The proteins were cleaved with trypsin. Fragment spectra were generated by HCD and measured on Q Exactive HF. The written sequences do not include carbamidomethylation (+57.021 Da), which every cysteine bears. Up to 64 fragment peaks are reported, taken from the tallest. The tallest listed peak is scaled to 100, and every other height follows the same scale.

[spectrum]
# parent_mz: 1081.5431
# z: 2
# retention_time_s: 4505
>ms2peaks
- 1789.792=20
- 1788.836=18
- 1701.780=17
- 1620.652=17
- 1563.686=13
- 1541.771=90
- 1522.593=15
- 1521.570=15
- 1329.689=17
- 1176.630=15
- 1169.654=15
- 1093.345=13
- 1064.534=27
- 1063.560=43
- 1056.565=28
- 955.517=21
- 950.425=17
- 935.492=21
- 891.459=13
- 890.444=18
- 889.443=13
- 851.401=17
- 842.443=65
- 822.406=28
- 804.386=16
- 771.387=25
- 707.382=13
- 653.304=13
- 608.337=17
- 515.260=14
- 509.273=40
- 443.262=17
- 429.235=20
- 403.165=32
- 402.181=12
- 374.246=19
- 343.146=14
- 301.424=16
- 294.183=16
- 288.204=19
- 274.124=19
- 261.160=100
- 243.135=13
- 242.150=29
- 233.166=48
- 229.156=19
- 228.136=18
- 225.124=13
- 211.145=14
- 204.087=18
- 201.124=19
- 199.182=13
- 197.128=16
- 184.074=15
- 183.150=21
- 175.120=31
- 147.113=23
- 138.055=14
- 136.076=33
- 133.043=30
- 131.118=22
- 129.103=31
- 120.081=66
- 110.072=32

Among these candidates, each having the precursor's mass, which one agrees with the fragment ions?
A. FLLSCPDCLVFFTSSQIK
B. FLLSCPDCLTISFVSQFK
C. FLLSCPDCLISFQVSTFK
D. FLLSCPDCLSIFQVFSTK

B, which is FLLSCPDCLTISFVSQFK. Matched b and y ion counts: 11 for A, 16 for B, 12 for C and 11 for D.

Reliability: very likely, 90%
Peak annotations:
120.081,Imm-F
129.103,y1-18
133.043,Imm-C(cam)
147.113,y1
201.124,int. LS
233.166,a2
261.160,b2
274.124,int. CL
294.183,y2
374.246,b3
443.262,b4-18
509.273,y4
608.337,y5
771.387,y13(2+)
842.443,y7
851.401,y14(2+)
955.517,y8
1056.565,y9
1169.654,y10
1329.689,y11
1541.771,y13
1701.780,y14
1788.836,y15